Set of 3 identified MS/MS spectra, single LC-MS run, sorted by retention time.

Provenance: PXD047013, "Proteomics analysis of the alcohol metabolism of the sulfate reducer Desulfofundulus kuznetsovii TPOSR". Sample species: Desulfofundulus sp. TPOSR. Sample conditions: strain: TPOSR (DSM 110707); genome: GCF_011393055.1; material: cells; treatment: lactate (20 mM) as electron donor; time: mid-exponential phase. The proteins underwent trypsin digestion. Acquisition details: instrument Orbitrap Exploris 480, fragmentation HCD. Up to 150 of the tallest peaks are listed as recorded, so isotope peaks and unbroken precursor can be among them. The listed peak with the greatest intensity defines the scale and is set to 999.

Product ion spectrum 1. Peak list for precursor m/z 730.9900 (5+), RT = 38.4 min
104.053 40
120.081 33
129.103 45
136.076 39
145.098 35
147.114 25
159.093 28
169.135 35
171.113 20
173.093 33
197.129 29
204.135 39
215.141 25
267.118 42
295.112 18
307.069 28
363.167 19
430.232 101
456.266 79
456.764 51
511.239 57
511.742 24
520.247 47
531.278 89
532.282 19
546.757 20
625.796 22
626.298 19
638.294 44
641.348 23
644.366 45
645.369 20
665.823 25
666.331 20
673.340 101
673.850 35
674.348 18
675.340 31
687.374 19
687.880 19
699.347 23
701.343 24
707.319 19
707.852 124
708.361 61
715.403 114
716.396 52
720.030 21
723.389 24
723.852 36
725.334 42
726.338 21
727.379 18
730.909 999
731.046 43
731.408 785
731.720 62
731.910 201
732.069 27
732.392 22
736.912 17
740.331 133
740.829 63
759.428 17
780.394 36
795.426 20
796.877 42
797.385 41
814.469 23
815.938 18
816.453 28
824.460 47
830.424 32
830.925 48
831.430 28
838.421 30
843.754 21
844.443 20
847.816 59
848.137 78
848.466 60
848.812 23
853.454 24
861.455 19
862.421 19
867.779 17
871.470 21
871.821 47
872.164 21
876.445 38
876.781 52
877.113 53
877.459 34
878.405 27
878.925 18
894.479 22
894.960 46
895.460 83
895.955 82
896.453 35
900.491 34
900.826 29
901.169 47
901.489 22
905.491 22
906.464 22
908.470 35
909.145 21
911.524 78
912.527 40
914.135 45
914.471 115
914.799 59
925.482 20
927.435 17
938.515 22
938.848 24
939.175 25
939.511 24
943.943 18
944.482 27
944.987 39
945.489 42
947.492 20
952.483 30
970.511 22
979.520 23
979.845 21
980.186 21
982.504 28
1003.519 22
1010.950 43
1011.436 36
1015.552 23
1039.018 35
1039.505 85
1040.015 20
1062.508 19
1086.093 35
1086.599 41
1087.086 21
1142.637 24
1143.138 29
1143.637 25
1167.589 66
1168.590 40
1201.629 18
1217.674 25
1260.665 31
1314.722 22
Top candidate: SGEHQVSLNSAASVIGALDKDRYEVIPVAITPEGK (secure)
Assigned peaks:
y1-H2O	129.103
imm. Y	136.076
y1	147.114
y2	204.135
b7 2+	363.167
y4	430.232
y9 2+	456.266
y9 2+ iso1	456.764
b10-H2O 2+	511.239
b10-H2O 2+ iso1	511.742
b10 2+	520.247
y5	531.278
y5 iso1	532.282
b11-H2O 2+	546.757
b13-H2O 2+	625.796
b13-H2O 2+ iso1	626.298
b6	638.294
y6	644.366
y6 iso1	645.369
b7-H2O	707.319
y7	715.403
b7	725.334
b7 iso1	726.338
prec-H2O 5+	727.379
y8	814.469
b8	838.421
y24 3+	847.816
b18 2+	861.455
b25 3+	876.445
b25 3+ iso1	876.781
b25 3+ iso2	877.113
y26 3+	900.491
y26 3+ iso1	900.826
y9	911.524
y9 iso1	912.527
b26 3+	914.135
b26 3+ iso1	914.471
b26 3+ iso2	914.799
y27 3+	938.515
y27 3+ iso1	938.848
y27 3+ iso2	939.175
y27 3+ iso3	939.511
b28 3+	979.520
y20 2+	1086.093
y20 2+ iso1	1086.599
y21 2+	1142.637
y21 2+ iso1	1143.138
y21 2+ iso2	1143.637

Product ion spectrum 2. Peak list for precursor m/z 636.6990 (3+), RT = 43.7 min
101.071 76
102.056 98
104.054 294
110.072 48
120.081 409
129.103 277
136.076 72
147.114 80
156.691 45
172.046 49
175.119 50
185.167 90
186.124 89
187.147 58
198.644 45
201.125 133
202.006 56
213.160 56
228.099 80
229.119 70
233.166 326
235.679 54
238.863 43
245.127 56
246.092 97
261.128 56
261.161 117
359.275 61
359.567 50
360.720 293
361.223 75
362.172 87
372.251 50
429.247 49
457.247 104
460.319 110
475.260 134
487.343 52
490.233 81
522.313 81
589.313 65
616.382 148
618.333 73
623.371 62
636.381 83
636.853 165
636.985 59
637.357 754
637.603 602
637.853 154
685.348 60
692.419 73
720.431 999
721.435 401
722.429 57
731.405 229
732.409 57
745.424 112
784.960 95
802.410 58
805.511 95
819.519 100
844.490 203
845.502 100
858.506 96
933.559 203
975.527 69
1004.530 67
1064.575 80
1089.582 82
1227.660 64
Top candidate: IKNFLDIMNVPYTIVK (secure)
Assigned peaks:
imm. M	104.054
imm. F	120.081
y1-H2O	129.103
imm. Y	136.076
y1	147.114
int IV-CO	185.167
int LD-CO	201.125
int IV	213.160
int LD	229.119
int FL-CO	233.166
int MN	246.092
int FL	261.161
y6 2+	360.720
y6 2+ iso1	361.223
int PYT	362.172
y4	460.319
int NFLD	490.233
b5	616.382
y5	623.371
y6	720.431
y6 iso1	721.435
b6	731.405
b6 iso1	732.409
b7	844.490
y8	933.559
b8	975.527
y9	1064.575
b9	1089.582

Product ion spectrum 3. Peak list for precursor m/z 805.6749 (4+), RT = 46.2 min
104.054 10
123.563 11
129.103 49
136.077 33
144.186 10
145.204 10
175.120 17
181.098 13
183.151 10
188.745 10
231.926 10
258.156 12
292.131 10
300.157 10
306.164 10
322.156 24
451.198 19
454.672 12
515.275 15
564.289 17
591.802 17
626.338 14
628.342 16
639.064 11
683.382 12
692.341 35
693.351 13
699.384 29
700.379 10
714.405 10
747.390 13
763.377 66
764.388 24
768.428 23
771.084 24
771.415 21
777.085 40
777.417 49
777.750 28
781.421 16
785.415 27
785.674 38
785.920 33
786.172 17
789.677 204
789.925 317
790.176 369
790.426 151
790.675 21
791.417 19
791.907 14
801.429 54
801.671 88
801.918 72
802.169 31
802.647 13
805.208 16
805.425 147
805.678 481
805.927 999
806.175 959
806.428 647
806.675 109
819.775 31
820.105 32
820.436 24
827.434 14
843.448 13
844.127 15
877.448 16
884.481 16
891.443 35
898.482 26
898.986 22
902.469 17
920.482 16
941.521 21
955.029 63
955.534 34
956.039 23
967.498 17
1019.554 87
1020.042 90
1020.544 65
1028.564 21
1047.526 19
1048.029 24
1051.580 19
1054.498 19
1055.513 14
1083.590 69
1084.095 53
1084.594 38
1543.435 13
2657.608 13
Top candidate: MNLRPEEISSIIRQQIEKYQAQIEM(ox)R (probable)
Assigned peaks:
imm. M	104.054
imm. Y	136.077
y1	175.120
y2-CH4SO	258.156
y2	322.156
y3	451.198
b4	515.275
y4	564.289
y9 2+	591.802
y5-CH4SO	628.342
y5	692.341
y6-CH4SO	699.384
y6	763.377
b19 3+	777.085
b19 3+ iso1	777.417
b19 3+ iso2	777.750
prec-CH4SO 4+	789.677
prec-CH4SO 4+ iso1	789.925
prec-CH4SO 4+ iso2	790.176
prec-CH4SO 4+ iso3	790.426
prec-NH3 4+	801.429
prec 4+	805.678
prec 4+ iso1	805.927
prec 4+ iso2	806.175
prec 4+ iso3	806.428
b20 3+	819.775
b20 3+ iso1	820.105
b20 3+ iso2	820.436
y7-CH4SO	827.434
b21 3+	843.448
y7	891.443
b15 2+	898.482
b15 2+ iso1	898.986
y22 3+	902.469
b16 2+	955.029
b16 2+ iso1	955.534
b16 2+ iso2	956.039
b17 2+	1019.554
y8	1054.498
b18 2+	1083.590
b18 2+ iso1	1084.095
b18 2+ iso2	1084.594